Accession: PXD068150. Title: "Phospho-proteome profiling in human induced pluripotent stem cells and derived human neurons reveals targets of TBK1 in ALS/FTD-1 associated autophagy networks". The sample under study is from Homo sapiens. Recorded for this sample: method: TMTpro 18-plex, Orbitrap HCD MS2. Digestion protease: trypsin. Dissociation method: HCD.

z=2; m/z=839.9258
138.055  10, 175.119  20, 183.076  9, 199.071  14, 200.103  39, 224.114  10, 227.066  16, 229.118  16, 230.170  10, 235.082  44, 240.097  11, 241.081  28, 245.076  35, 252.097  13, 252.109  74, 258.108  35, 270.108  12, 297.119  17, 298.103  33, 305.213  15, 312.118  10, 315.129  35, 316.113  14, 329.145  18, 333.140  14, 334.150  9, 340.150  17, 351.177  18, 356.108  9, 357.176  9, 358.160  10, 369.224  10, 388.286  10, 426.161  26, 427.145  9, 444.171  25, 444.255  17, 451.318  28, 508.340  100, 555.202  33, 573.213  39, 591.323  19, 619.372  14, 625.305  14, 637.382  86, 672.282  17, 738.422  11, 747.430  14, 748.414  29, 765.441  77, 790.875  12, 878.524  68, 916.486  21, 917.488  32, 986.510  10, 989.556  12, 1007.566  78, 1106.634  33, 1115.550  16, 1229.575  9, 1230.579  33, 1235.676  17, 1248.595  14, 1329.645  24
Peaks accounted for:
  451.32 y1
  508.34 y2
  637.38 y3
  765.44 y4
  878.52 y5
  1007.57 y6
  1106.63 y7
  1235.68 y8
  245.08 b2
  316.11 b3
  444.17 b4
  573.21 b5
  672.28 b6
  619.37 y3-H2O
  747.43 y4-H2O
  748.41 y4-NH3
  989.56 y6-H2O
  227.07 b2-H2O
  298.10 b3-H2O
  426.16 b4-H2O
  427.15 b4-NH3
  555.20 b5-H2O
  200.10 internal-AQ
  229.12 internal-EV
  240.10 internal-QE-H2O
  258.11 internal-QE
  315.13 internal-DAQ
  329.15 internal-AQE
  340.15 internal-EVE-H2O
  357.18 internal-QEV
  358.16 internal-EVE
  305.21 tag ion
Sequences that fit:
#1 EDAQEVELQEGK[+304.2071]: 99%
Modified residues: a TMTpro tag on K12 | Chemical formula: C64[13C]7H116N16[15N]2O28 | Mass error: -0.7 ppm | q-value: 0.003 | Protein's organism: Homo sapiens | Neutral mass: 1677.837 Da | Order not fixed by the main ion series: E1-D2